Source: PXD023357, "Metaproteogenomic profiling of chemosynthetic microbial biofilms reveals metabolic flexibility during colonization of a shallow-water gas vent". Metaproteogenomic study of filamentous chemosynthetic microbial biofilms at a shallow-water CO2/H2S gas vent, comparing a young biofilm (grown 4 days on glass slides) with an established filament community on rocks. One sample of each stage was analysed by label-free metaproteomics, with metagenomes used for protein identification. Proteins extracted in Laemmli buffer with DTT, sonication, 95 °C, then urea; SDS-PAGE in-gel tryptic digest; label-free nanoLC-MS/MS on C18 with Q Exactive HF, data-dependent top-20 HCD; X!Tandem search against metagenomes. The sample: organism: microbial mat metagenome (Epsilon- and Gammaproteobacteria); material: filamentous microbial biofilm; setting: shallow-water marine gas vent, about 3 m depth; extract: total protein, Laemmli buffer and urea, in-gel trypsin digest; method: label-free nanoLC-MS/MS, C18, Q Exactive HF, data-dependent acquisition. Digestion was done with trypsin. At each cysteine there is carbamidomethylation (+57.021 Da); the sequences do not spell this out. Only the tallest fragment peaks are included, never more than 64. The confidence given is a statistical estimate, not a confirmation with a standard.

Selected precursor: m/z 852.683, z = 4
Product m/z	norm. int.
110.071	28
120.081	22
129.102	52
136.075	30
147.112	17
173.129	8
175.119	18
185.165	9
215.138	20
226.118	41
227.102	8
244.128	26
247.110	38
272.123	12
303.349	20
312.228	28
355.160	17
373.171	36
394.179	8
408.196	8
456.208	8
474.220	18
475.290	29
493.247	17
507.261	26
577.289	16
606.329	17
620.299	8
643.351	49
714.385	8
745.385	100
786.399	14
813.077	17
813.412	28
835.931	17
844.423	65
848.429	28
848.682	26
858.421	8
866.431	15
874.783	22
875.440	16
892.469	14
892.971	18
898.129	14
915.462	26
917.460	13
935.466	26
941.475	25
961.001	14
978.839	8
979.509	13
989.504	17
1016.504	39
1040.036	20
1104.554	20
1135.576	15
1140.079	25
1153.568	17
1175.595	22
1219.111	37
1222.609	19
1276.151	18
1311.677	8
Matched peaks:
110.07: Imm-H
120.08: Imm-F
175.12: y1
215.14: int TI
226.12: b2-H2O
227.10: b2-NH3
244.13: b2
272.12: int EAA
355.16: b3-H2O
373.17: b3
456.21: b4-H2O
474.22: b4
577.29: y11++
643.35: y6
714.39: y7
786.40: y15++
813.08: y24+++
813.41: y24+++ iso1
835.93: y16++
848.43: prec-NH3++++
848.68: prec-NH3++++ iso1
858.42: b8
892.47: y17++
892.97: y17++ iso1
898.13: y27+++
915.46: y9
961.00: y18++
978.84: y29+++
989.50: y19++
1016.50: y10
1040.04: y20++
1104.55: y21++
1140.08: y22++
1153.57: y11
1175.60: y23++
1219.11: y24++
Match: DKETIEAALSAAETGHLVFGTLHTNSAPGTVNR (almost certain, 99%)
Modifications: none
Theoretical neutral mass: 3406.7117 Da
Share of listed intensity explained: 53%
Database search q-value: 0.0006
Order not fixed by the main ion series: D1-K2, I5-E6, F19-L22, N25-S26, P28-N32